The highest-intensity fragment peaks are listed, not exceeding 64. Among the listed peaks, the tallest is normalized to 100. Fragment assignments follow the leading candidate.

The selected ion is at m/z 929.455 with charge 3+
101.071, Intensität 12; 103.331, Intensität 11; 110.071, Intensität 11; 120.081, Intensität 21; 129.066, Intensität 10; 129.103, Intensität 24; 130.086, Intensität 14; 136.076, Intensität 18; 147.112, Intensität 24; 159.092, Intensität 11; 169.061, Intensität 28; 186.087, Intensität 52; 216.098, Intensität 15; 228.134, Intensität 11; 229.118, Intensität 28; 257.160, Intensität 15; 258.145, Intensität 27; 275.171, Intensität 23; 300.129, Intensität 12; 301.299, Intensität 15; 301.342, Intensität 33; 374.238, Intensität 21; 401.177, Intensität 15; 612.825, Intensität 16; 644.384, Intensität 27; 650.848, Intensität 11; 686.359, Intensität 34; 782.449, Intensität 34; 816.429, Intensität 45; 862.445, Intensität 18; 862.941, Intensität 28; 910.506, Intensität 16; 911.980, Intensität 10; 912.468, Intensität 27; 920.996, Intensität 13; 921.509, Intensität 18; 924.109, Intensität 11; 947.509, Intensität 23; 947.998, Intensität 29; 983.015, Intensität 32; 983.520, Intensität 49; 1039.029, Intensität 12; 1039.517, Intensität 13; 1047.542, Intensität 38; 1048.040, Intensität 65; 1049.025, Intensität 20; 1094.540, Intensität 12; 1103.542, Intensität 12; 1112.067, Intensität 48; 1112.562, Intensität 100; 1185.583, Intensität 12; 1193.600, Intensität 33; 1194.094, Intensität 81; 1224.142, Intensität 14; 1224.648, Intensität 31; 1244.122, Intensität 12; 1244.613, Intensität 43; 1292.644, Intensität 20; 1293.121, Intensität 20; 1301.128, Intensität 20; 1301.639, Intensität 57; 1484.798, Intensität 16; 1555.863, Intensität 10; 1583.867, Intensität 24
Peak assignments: y18²⁺ 13C at 1112.562 | y19²⁺ 13C at 1194.094 | y17²⁺ 13C at 1048.040 | y21²⁺ 13C at 1301.639 | b2 at 186.087 | y16²⁺ 13C at 983.520 | y18²⁺ at 1112.067 | y17²⁺ at 1047.542 | y19²⁺ at 1193.600 | y16²⁺ at 983.015 | y13²⁺ 13C at 862.941 | b2-NH3 at 169.061 | y5 at 644.384 | y1 at 147.112 | y1-H2O at 129.103 | y15²⁺ at 947.509 | imm(F) at 120.081 | y21²⁺ at 1301.128 | y21-NH3²⁺ at 1292.644 | y13²⁺ at 862.445 | imm(Y) at 136.076 | b4 at 401.177 | y1-NH3 at 130.086 | b3 at 300.129 | y17-NH3²⁺ at 1039.029 | y18-NH3²⁺ at 1103.542 | y20²⁺ at 1244.122 | imm(Q) at 101.071 | y14²⁺ at 911.980
Proposed peptide: GQNTYEEAAVYIQRQFEDLNRNK
Confidence: confident, 99%
Alternative assignments: none close
Calculated mass: 2785.3420 Da; Bonds covered: 11 of 22; Measured neutral mass: 2785.343 Da; Order not fixed by the main ion series: G1-Q2, Y11-D18, L19-N22

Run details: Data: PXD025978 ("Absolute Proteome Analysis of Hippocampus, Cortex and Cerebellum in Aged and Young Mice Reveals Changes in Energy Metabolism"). The sample was obtained from Mus musculus. Sample details: strain: C57BL/10J; extract: SDS lysate, MED FASP LysC and trypsin digest. Digestion of the proteins employed trypsin. Fragmentation was carried out by HCD, with Q Exactive HF as the instrument.